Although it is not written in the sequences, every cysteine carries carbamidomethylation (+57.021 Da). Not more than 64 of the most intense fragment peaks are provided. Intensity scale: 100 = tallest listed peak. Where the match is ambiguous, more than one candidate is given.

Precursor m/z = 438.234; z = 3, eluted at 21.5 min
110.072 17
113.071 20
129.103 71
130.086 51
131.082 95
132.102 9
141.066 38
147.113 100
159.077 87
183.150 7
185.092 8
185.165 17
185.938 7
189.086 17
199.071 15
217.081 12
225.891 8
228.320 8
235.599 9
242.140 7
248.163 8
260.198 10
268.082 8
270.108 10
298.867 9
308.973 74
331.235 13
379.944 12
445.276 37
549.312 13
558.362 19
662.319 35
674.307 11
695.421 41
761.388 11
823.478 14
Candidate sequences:
1. ASETTQHINAIK (confident)
PTMs: none
Elemental formula: C55H93N17O20
Calculated mass: 1311.6783 Da
Share of listed intensity explained: 70%
Source protein: Kinesin-like protein KIF9 (KIF9, Q9HAQ2)
Location: 610-621
Species: Homo sapiens
Measured neutral mass: 1311.680 Da
Fragment assignments: imm(H) 110.072; y1-H2O 129.103; y1-NH3 130.086; a2 131.082; b2-H2O 141.066; y1 147.113; b2 159.077; internal SE-CO 189.086; internal SE-H2O 199.071; internal SE 217.081; y2 260.198; b3-H2O 270.108; y3 331.235; y4 445.276; y5 558.362; y6 695.421; y7 823.478

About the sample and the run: Sample: Homo sapiens. Digestion of the proteins employed trypsin. Fragmentation mode: HCD.